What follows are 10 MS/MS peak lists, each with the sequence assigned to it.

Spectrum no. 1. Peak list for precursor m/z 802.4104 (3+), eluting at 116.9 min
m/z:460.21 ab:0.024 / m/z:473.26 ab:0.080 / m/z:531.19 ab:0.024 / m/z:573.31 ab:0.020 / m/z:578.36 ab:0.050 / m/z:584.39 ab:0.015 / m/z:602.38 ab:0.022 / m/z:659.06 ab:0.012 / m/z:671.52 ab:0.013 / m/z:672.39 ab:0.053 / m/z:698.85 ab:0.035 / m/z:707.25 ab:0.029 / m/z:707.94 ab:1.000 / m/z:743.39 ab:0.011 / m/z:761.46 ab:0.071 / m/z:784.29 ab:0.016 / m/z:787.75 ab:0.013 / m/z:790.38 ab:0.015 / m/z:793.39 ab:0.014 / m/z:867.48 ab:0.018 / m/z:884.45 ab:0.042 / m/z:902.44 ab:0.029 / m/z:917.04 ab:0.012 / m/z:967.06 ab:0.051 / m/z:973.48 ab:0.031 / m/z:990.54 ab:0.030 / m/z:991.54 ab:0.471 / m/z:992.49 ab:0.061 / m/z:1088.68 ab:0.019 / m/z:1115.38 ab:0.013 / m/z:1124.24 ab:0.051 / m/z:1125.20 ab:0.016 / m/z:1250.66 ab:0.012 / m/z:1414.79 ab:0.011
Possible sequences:
#1 [TMT6plex]-TEIVPDRDGSDPYEEPK[TMT6plex], probability 99%
Calculated mass: 2404.2164 Da
Explained intensity: 85%
Protein match: Ethanolamine-phosphate cytidylyltransferase (Pcyt2, O88637)
Position in protein: 328-344
Observed mass: 2404.209 Da
Assigned peaks:
y2 473.26
y3 602.38
y6 991.54
y9 1250.66
y11++ 761.46
b2 460.21
b3 573.31
b4 672.39
b6 884.45
b8++ 578.36
b11++ 707.94
b14++ 902.44
b15++ 967.06
b11-H2O++ 698.85
y6 iso1 992.49

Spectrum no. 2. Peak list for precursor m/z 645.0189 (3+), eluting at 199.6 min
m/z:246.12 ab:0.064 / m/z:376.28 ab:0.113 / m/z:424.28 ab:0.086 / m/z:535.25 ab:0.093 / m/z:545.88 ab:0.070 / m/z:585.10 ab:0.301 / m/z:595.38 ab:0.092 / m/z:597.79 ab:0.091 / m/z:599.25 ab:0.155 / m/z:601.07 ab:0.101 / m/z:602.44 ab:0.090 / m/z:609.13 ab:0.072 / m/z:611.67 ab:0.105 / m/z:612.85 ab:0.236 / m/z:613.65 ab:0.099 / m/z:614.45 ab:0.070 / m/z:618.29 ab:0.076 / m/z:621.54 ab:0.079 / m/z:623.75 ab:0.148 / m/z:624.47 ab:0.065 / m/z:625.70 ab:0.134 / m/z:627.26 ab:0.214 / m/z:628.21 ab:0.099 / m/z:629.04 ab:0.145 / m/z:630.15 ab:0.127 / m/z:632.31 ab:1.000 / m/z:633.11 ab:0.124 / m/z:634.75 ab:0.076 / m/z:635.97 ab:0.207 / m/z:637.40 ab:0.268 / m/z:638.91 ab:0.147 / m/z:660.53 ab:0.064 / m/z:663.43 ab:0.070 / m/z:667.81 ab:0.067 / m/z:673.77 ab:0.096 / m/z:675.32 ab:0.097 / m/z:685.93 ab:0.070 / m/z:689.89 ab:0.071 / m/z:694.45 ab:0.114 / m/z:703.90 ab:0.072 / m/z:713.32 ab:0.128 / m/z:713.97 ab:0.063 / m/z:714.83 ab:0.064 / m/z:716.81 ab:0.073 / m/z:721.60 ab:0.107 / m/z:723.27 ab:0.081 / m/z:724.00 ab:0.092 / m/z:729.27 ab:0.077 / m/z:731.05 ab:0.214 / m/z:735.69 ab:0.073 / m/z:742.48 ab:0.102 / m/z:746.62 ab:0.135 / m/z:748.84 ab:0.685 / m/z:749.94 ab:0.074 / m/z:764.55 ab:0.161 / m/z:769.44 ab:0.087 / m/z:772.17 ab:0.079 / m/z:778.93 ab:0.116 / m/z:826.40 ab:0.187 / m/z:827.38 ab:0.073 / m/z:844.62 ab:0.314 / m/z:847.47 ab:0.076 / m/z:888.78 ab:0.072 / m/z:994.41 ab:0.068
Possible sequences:
#1 [TMT6plex]-SAFLQAFLGHSLGEAR, probability 98%
Calculated mass: 1932.0420 Da
Explained intensity: 26%
Protein match: Mitochondrial Rho GTPase 2 (Rhot2, Q7TSA0)
Position in protein: 431-446
Observed mass: 1932.035 Da
Assigned peaks:
y2 246.12
y6 632.31
y7 769.44
y8 826.40
b3 535.25
b6 847.47
b7 994.41
b14++ 844.62
b11-H2O++ 685.93
b12-H2O++ 742.48
y6 iso1 633.11
y8 iso1 827.38

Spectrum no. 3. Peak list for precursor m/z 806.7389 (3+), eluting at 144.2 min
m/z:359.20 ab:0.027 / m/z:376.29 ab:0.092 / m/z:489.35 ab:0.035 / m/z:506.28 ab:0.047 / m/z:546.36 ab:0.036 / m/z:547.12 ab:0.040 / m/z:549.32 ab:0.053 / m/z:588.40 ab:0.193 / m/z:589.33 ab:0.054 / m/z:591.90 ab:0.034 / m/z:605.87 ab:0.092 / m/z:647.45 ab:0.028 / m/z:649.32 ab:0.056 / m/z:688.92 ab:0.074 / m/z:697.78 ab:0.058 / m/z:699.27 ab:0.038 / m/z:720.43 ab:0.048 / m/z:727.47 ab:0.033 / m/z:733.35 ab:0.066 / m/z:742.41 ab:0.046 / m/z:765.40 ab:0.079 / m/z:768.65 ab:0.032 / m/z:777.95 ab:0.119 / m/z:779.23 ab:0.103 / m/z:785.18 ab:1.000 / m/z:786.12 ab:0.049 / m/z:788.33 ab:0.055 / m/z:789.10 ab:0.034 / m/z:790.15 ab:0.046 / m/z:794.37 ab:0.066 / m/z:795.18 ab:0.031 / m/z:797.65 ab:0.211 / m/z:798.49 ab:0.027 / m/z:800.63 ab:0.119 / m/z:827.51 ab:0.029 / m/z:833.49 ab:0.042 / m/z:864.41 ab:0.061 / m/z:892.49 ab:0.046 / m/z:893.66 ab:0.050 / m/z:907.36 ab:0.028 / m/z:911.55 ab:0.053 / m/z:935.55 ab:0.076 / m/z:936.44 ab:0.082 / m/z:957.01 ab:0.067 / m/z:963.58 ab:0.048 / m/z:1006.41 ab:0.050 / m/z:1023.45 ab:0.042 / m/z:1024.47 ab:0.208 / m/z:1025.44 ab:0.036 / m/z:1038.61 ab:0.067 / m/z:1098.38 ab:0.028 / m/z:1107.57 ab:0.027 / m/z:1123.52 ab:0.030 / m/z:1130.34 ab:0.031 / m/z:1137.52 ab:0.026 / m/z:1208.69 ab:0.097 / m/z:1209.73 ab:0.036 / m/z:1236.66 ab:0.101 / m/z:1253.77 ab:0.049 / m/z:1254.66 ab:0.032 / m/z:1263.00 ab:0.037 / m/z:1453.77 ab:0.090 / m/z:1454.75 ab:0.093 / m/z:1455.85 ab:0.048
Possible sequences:
#1 [TMT6plex]-ALNMHDEGITTAAVC[Carbamidomethyl]VYPAR, probability 99%
Calculated mass: 2417.2034 Da
Explained intensity: 26%
Protein match: deoxyribose-phosphate aldolase (Dera, F1M1H0)
Position in protein: 86-105
Observed mass: 2417.195 Da
Assigned peaks:
y4 506.28
y6 765.40
y7 864.41
y8 935.55
y9 1006.41
y10 1107.57
y11 1208.69
b6 911.55
b8++ 549.32
b9++ 605.87
b12++ 742.41
b13++ 777.95
b14++ 827.51
b16++ 957.01
b17++ 1038.61
y5-NH3 588.40
y5-NH3 iso1 589.33
y11 iso1 1209.73

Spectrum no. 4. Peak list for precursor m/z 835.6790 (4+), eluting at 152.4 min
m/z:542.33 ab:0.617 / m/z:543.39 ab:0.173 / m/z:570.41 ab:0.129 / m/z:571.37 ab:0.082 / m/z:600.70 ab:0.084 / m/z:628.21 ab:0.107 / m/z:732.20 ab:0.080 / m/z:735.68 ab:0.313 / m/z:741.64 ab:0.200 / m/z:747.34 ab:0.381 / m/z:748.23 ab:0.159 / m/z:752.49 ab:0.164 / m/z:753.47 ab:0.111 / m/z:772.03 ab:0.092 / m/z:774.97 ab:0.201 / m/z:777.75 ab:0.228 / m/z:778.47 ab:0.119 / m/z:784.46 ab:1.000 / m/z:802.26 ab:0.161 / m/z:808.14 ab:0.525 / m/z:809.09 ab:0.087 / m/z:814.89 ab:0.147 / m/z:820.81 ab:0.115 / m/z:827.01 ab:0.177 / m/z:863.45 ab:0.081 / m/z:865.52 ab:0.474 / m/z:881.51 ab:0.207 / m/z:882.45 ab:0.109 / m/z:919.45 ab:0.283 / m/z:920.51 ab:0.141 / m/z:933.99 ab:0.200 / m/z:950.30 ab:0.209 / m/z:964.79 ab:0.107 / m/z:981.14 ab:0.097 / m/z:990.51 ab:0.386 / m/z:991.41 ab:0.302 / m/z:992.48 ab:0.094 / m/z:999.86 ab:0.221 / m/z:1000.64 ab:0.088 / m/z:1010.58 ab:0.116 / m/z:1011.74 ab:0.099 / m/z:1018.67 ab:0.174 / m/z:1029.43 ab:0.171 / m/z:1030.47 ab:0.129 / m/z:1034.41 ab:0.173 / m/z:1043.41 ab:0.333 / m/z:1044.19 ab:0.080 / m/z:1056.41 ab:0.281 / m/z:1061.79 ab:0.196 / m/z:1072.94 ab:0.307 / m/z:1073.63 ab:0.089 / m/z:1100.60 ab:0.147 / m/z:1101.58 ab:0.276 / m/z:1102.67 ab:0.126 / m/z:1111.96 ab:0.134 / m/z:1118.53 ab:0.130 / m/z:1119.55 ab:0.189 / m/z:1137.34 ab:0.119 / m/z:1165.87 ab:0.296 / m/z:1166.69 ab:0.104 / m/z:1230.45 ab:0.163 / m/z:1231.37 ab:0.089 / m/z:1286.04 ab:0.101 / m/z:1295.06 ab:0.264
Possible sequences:
#1 [TMT6plex]-ALQPLEEGESEEK[TMT6plex]VSHQAGDC[Carbamidomethyl]WLIR, probability 99%
Calculated mass: 3338.6971 Da
Explained intensity: 49%
Protein match: Major vault protein (Mvp, Q62667)
Position in protein: 336-360
Observed mass: 3338.687 Da
Assigned peaks:
y5 747.34
y7 919.45
y8 990.51
y9 1118.53
y14++ 964.79
y16++ 1072.94
y17++ 1137.34
y20++ 1295.06
b3 542.33
b5 752.49
b6 881.51
b7 1010.58
b15++ 1043.41
b17+++ 784.46
b18+++ 808.14
b20+++ 865.52
b3 iso1 543.39
y5 iso1 748.23
b6 iso1 882.45
y7 iso1 920.51
y8 iso1 991.41

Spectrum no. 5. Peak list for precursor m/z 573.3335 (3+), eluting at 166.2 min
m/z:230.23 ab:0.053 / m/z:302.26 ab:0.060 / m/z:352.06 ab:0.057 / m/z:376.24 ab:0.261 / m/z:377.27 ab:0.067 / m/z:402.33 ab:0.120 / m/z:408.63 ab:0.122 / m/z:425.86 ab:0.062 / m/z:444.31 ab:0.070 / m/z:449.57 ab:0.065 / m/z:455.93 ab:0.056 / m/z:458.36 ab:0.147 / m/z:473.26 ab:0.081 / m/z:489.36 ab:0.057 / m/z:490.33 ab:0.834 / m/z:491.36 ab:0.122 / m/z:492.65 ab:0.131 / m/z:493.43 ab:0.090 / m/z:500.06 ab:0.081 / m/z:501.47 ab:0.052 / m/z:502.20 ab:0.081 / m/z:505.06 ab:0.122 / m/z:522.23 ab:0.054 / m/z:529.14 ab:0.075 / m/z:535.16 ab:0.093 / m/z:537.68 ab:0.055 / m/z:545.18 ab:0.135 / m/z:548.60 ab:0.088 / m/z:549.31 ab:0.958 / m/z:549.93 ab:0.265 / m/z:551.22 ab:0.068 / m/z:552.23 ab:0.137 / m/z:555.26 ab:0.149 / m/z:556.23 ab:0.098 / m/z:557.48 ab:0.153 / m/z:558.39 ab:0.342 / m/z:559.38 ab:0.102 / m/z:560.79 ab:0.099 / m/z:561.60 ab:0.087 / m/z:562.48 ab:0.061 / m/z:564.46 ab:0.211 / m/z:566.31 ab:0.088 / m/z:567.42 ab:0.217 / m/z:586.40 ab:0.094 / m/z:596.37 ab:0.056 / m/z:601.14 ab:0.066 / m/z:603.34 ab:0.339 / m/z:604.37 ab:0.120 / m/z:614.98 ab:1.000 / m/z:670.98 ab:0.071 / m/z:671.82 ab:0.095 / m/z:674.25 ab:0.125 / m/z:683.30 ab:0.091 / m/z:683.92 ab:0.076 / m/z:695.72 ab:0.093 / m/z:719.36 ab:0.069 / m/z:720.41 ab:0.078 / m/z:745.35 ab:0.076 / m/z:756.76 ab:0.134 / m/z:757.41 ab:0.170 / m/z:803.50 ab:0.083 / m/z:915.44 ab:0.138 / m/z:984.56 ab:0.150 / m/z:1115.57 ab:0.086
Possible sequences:
#1 [TMT6plex]-NYPDPVSIINK[TMT6plex], probability 99%
Calculated mass: 1716.9816 Da
Explained intensity: 41%
Protein match: Isoleucine--tRNA ligase, cytoplasmic (Iars1, F1LS86)
Position in protein: 607-617
Observed mass: 1716.979 Da
Assigned peaks:
y1 376.24
y2 490.33
y3 603.34
y3++ 302.26
y5 803.50
y5++ 402.33
b4 719.36
b5++ 408.63
b6 915.44
b6++ 458.36
b7++ 502.20
b8 1115.57
b9++ 614.98
b10++ 671.82
y2-NH3 473.26
p-H2O+++ 567.42
y1 iso1 377.27
y2 iso1 491.36

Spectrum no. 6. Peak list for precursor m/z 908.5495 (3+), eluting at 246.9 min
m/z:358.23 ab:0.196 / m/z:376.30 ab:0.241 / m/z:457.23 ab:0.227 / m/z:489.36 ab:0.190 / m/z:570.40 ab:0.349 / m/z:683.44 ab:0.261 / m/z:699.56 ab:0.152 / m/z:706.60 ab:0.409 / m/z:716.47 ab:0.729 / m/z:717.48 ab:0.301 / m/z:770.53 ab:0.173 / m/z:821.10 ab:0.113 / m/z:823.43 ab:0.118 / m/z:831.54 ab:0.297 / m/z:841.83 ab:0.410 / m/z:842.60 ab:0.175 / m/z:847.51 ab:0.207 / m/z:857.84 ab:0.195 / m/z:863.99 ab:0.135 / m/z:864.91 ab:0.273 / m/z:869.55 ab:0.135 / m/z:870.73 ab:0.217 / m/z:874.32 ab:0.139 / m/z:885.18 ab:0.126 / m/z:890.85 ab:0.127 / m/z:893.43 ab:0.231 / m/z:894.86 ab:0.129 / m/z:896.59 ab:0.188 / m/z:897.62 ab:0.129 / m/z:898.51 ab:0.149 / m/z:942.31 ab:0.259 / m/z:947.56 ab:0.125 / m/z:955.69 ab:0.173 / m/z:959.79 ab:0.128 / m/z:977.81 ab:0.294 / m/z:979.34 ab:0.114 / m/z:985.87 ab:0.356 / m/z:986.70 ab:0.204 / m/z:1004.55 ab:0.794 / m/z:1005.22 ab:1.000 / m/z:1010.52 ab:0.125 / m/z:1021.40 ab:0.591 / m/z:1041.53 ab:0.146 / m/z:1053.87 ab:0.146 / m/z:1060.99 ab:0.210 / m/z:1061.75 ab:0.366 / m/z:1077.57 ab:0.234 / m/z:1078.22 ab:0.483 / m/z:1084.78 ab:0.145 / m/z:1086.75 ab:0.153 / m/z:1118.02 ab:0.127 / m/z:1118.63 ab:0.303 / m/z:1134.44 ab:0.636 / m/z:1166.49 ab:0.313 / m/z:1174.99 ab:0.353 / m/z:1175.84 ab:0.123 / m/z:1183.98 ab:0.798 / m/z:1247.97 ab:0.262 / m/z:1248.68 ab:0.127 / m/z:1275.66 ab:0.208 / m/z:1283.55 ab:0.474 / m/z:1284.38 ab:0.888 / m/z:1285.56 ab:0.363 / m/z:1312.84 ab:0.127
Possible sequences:
#1 [TMT6plex]-QVLLSAAEAAEVILRVDNIIK[TMT6plex], probability 99%
Calculated mass: 2722.6362 Da
Explained intensity: 50%
Protein match: T-complex protein 1 subunit beta (Cct2, Q5XIM9)
Position in protein: 502-522
Observed mass: 2722.627 Da
Assigned peaks:
y1 376.30
y2 489.36
y4 716.47
y5 831.54
y7 1086.75
y9 1312.84
y13++ 841.83
y15++ 942.31
y16++ 977.81
y17++ 1021.40
y18++ 1077.57
y19++ 1134.44
y20++ 1183.98
b1 358.23
b2 457.23
b3 570.40
b4 683.44
b5 770.53
b8 1041.53
b16++ 947.56
b17++ 1004.55
b18++ 1061.75
b19++ 1118.63
b20++ 1174.99
y10++ or b12++ 706.60
y4 iso1 717.48

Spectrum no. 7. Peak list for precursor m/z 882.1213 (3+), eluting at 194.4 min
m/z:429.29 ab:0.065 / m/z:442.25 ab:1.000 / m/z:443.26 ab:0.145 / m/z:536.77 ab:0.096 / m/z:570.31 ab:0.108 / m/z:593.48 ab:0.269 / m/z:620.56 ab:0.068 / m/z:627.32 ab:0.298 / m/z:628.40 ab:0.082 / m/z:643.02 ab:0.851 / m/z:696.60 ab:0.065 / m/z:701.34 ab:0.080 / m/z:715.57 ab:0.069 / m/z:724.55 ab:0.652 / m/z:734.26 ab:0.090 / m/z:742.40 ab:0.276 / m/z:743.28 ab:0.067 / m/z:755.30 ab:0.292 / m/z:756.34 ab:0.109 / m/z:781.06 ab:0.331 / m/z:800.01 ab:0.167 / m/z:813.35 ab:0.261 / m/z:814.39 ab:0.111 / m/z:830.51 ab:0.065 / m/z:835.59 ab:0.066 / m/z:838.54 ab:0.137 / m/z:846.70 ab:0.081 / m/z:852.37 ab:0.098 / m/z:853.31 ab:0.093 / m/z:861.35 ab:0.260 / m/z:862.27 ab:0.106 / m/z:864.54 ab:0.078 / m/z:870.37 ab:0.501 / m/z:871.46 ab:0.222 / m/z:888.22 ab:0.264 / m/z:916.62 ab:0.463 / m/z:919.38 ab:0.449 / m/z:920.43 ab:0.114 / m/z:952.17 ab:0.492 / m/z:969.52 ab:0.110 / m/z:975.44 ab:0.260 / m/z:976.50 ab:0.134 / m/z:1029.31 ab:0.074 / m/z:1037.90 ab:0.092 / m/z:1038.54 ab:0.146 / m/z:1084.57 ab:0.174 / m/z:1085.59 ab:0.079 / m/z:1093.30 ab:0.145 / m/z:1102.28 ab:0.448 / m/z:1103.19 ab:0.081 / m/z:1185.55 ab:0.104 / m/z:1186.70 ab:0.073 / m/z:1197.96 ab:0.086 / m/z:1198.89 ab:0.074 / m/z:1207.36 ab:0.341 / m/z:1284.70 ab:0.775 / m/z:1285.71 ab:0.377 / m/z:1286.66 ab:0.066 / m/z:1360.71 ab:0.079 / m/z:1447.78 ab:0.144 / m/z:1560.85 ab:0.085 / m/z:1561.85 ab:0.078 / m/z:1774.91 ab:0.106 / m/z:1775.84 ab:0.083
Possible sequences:
#1 [TMT6plex]-GANSSSQNPLVYLDVGADGQPLGR, probability 99%
Calculated mass: 2643.3455 Da
Explained intensity: 82%
Protein match: Peptidyl-prolyl cis-trans isomerase F, mitochondrial (Ppif, P29117)
Position in protein: 37-60
Observed mass: 2643.342 Da
Assigned peaks:
y4 442.25
y5 570.31
y6 627.32
y7 742.40
y8 813.35
y9 870.37
y10 969.52
y11 1084.57
y13 1360.71
y16++ 835.59
b7 861.35
b8 975.44
b9++ 536.77
b10 1185.55
b10++ 593.48
b11 1284.70
b11++ 643.02
b12 1447.78
b12++ 724.55
b13 1560.85
b13++ 781.06
b14++ 838.54
b15 1774.91
b15++ 888.22
b16++ 916.62
b17++ 952.17
b19++ 1037.90
b20++ 1102.28
b22++ 1207.36
y9-H2O 852.37
b12-H2O++ 715.57
b20-H2O++ 1093.30
y4 iso1 443.26
y6 iso1 628.40
y7 iso1 743.28
y8 iso1 814.39
b7 iso1 862.27
y9 iso1 871.46
b8 iso1 976.50
y11 iso1 1085.59
b10 iso1 1186.70
b11 iso1 1285.71
b13 iso1 1561.85
b15 iso1 1775.84

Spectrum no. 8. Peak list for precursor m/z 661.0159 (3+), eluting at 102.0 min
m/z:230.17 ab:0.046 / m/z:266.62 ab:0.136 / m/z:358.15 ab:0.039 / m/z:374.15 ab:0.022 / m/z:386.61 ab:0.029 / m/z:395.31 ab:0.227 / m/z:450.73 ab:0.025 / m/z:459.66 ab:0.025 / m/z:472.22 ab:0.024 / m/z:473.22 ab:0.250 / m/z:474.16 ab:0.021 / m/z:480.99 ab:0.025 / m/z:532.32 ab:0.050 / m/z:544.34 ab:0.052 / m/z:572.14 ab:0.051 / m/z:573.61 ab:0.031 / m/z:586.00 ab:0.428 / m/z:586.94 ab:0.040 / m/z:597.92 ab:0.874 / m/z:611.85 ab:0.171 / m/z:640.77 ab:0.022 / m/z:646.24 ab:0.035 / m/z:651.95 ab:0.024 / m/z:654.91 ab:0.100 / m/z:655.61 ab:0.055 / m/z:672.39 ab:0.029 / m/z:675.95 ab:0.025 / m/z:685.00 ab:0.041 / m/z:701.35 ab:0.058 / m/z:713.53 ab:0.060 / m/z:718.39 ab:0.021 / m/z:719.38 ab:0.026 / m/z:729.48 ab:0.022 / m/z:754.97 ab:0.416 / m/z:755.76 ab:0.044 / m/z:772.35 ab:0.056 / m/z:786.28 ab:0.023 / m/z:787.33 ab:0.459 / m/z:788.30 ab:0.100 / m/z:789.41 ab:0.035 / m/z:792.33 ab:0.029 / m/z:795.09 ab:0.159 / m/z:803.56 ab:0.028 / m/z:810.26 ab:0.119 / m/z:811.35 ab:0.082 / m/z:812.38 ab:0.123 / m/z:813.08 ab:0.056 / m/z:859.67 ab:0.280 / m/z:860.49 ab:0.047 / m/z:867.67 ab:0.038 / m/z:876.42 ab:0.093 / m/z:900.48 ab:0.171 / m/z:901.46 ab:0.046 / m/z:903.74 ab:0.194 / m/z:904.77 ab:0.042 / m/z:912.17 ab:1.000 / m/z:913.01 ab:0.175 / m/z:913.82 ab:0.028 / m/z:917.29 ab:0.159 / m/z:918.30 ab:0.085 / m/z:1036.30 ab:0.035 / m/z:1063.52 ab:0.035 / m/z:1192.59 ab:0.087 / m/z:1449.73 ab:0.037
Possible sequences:
#1 [TMT6plex]-QDAQDLYEAGEK[TMT6plex]R, probability 99%
Calculated mass: 1980.0318 Da
Explained intensity: 46%
Protein match: Annexin A4 (Anxa4, P55260)
Position in protein: 173-185
Observed mass: 1980.026 Da
Assigned peaks:
y2++ 266.62
y4 718.39
y5++ 395.31
y6++ 459.66
y8++ 597.92
y10++ 719.38
y11++ 754.97
y12++ 812.38
b1 358.15
b2 473.22
b3 544.34
b4 672.39
b5 787.33
b6 900.48
b7 1063.52
b8 1192.59
b11 1449.73
b12++ 903.74
y4-NH3 701.35
b10-H2O++ 651.95
b2 iso1 474.16
b5 iso1 788.30

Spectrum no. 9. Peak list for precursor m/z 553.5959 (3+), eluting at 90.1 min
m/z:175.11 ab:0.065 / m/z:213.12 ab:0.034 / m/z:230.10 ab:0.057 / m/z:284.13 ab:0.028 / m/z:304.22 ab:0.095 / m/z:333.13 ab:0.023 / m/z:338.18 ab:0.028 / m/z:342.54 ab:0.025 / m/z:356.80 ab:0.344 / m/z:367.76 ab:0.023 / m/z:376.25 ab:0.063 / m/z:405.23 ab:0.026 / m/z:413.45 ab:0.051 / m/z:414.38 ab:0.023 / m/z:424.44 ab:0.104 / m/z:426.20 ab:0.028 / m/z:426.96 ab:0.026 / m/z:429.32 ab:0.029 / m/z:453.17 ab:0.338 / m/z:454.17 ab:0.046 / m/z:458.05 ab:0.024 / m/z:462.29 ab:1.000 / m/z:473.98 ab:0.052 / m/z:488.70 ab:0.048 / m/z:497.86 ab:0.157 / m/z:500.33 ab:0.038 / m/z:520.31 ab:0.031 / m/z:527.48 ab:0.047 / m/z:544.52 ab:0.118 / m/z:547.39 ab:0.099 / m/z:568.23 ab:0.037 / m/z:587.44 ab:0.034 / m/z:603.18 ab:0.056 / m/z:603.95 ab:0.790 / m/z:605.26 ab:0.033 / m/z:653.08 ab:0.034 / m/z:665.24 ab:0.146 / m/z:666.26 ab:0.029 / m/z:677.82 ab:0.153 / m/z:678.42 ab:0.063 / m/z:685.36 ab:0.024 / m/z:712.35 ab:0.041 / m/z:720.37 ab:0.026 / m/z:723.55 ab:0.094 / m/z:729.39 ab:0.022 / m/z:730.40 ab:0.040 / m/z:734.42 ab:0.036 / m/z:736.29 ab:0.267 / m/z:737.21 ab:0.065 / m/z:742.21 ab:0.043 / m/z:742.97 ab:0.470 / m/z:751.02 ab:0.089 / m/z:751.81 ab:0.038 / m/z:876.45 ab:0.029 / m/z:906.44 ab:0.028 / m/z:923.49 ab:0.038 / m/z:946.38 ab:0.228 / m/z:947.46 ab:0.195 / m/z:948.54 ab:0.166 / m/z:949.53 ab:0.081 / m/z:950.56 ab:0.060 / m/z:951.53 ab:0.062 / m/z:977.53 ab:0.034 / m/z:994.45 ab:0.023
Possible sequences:
#1 [TMT6plex]-RYAMGDAPDYDR, probability 99%
Calculated mass: 1657.7721 Da
Explained intensity: 54%
Observed mass: 1657.766 Da
Assigned peaks:
y1 175.11
y3 453.17
y4 568.23
y5 665.24
y5++ 333.13
y6 736.29
y7++ 426.20
y9++ 520.31
b6 923.49
b6++ 462.29
b7 994.45
b7++ 497.86
b9++ 603.95
b10++ 685.36
b11++ 742.97
b6-NH3 906.44
y3 iso1 454.17
y5 iso1 666.26
y6 iso1 737.21

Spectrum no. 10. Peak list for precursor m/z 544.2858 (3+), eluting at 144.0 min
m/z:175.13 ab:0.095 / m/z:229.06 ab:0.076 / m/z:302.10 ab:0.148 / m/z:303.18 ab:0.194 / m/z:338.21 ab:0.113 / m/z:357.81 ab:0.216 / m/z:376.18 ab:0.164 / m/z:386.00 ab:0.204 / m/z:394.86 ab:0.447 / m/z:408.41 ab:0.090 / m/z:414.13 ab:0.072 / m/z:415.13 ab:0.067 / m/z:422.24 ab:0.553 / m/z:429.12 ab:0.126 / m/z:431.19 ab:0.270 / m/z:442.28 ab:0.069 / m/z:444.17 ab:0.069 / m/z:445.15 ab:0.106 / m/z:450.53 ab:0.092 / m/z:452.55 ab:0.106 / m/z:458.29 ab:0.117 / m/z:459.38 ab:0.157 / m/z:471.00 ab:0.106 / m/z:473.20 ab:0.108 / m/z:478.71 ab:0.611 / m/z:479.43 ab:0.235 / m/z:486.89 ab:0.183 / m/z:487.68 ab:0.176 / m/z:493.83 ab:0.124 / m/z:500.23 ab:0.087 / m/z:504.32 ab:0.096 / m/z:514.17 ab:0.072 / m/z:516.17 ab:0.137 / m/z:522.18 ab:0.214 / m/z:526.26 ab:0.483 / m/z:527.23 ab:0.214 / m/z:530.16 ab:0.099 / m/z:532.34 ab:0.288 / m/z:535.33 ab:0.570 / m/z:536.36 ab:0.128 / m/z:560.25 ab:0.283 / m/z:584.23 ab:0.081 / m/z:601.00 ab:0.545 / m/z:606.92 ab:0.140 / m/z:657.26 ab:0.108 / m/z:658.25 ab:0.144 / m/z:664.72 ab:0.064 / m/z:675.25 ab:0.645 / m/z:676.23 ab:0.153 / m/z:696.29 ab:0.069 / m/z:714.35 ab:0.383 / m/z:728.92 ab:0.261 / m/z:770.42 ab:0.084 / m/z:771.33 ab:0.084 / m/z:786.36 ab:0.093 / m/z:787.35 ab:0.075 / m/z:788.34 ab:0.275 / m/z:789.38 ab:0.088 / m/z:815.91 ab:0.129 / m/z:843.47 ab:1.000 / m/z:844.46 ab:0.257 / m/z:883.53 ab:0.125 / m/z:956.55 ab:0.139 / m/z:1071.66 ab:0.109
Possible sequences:
#1 [TMT6plex]-LEELELDEQQR, probability 99%
Calculated mass: 1629.8413 Da
Explained intensity: 57%
Protein match: Dual specificity mitogen-activated protein kinase kinase 1 (Map2k1, Q01986)
Position in protein: 37-47
Observed mass: 1629.836 Da
Assigned peaks:
y1 175.13
y2 303.18
y3 431.19
y4 560.25
y5 675.25
y5++ 338.21
y6 788.34
y6++ 394.86
y7++ 459.38
y8++ 516.17
b4 714.35
b5 843.47
b5++ 422.24
b6 956.55
b6++ 478.71
b7 1071.66
b8++ 601.00
b9++ 664.72
b10++ 728.92
y3-NH3 414.13
y5-H2O 657.26
y5-NH3 658.25
y6-NH3 771.33
b4-H2O 696.29
a2 444.17
y5 iso1 676.23
y6 iso1 789.38
b5 iso1 844.46

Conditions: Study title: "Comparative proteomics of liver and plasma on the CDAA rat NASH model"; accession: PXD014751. Sample organism: Rattus norvegicus. The sample: strain: Han Wistar (RjHan:WI); time: 12 weeks on diet; diet: CDAA and CSAA animals mixed in one TMT plex. For digestion, trypsin was used. Setup: Orbitrap Fusion Lumos, CID. Fragment masses are of low resolution, good to about 0.5 m/z.